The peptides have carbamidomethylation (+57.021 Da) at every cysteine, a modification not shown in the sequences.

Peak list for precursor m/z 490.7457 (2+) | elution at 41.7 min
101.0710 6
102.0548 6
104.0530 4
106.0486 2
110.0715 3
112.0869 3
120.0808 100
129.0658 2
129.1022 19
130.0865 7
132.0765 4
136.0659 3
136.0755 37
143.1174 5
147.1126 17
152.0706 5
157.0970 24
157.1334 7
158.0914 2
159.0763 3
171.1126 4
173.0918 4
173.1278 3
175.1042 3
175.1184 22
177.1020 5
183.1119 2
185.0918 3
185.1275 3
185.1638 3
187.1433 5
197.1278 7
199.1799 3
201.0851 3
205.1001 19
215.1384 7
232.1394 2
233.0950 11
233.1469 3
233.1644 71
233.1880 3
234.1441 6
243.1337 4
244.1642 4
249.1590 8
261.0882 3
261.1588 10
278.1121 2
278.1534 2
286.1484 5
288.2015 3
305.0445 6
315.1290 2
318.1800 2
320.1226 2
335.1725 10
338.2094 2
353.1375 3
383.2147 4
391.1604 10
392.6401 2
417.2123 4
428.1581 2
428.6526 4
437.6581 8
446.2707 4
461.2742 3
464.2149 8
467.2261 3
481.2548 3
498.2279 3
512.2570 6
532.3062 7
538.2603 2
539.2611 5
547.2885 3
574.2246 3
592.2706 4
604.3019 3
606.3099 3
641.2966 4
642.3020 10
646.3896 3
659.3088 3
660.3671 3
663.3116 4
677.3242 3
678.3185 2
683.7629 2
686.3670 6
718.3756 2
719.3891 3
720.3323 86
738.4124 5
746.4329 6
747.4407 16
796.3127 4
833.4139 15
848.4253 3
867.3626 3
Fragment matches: 147.1126 y1; 278.1534 y2; 335.1725 y3; 464.2149 y4; 592.2706 y5; 663.3116 y6; 720.3323 y7; 833.4139 y8; 417.2123 y8 2+; 261.1588 b2; 318.1800 b3; 129.1022 y1-H2O; 130.0865 y1-NH3; 233.1644 a2; 129.0658 internal-GA; 143.1174 internal-LG-CO; 171.1126 internal-LG; 315.1290 internal-QEG; 101.0710 immonium Q; 102.0548 immonium E; 104.0530 immonium M; 120.0808 immonium F
Top candidate: FLGAQEGMK 99%
Modified residues: none
Theoretical neutral mass: 979.4797 Da
Mass error: -2.9 ppm
Cleavages seen: 8 of 8
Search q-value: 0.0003
From protein: SM/Sec1-family protein (Mp_4g15500, A0AAF6BA78)
Stretches of unproven order: none

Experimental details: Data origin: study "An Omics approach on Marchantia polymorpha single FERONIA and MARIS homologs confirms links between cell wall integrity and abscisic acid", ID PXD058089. This sample is of Marchantia polymorpha origin. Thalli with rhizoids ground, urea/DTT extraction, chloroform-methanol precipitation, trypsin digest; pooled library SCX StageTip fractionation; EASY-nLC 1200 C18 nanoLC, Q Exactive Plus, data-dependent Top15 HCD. Experimental condition: run type: fraction series; material: thallus with rhizoids; pooled conditions: Tak-1, Tak-2, Mpfer-1, Mpmri-1; extract: strong cation exchange fractionation; fraction: SCX fraction 6. The digestion used trypsin. Tandem mass spectra were obtained on Q Exactive Plus by means of HCD fragmentation.